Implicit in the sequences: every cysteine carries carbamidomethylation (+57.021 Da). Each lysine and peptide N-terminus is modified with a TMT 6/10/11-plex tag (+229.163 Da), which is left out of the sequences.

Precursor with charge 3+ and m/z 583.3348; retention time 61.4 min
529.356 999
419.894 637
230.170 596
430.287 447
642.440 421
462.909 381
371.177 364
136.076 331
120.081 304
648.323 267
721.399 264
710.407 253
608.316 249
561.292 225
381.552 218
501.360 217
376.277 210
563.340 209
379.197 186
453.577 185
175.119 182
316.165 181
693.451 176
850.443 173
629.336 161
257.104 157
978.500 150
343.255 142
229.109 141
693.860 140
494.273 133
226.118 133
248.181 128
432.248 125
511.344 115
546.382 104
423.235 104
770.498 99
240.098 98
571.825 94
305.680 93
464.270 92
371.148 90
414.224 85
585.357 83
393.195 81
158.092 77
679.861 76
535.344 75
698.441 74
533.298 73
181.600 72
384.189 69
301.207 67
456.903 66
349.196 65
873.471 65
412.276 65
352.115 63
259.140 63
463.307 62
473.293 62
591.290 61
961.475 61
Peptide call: LSVLQQELNAFTR
P(correct): 0.99
Alternative assignments: none found
Formula: C75[13C]4H131N20[15N]O23; Precursor error: -0.3 ppm; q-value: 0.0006; Measured neutral mass: 1746.983 Da; Order taken from the database: F11-T12
Annotation:
| m/z | ion |
|---|---|
| 175.119 | y1 |
| 423.235 | y3 |
| 494.273 | y4 |
| 608.316 | y5 |
| 721.399 | y6 |
| 850.443 | y7 |
| 978.500 | y8 |
| 343.255 | b1 |
| 430.287 | b2 |
| 529.356 | b3 |
| 642.440 | b4 |
| 770.498 | b5 |
| 158.092 | y1-NH3 |
| 259.140 | y2-NH3 |
| 591.290 | y5-NH3 |
| 961.475 | y8-NH3 |
| 412.276 | b2-H2O |
| 511.344 | b3-H2O |
| 501.360 | a3 |
| 120.081 | imm. F |
| 230.170 | whole tag |

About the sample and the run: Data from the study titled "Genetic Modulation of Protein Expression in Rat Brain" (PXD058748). Sampled organism(s): Rattus norvegicus. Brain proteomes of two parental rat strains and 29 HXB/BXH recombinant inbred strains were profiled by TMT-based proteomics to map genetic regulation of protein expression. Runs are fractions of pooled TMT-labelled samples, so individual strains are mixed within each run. enzyme=trypsin. Fragmentation was carried out by HCD, with Orbitrap Fusion as the instrument.